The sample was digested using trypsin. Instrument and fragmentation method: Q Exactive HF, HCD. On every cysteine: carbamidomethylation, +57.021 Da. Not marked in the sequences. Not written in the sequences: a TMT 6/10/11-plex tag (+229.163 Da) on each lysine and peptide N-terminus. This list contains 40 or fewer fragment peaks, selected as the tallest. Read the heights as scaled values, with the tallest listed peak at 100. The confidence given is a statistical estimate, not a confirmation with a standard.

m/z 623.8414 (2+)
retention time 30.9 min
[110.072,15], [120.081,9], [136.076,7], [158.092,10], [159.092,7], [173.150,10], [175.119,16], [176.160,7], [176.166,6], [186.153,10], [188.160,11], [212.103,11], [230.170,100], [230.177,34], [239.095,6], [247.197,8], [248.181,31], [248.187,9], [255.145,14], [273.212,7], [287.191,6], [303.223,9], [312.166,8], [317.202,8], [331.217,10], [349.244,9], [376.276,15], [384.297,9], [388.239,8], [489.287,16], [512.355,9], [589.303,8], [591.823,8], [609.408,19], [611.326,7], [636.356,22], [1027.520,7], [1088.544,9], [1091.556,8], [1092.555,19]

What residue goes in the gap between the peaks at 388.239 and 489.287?
The match is threonine (T): gap 101.048, residue mass 101.048.

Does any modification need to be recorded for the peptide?
No, nothing to report.

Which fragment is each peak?
175.119 = y1 +R, 611.326 = y6, 317.202 = b1 +S, 388.239 = b2 +A, 489.287 = b3 +T, 636.356 = b4 +F, 158.092 = y1-NH3, 255.145 = y2-NH3, 312.166 = y3-NH3, 120.081 = imm F, 230.170 = intact tag

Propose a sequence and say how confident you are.
SATFPNAGPR (near certain, 99%)

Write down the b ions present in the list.
b1, b2, b3 and b4.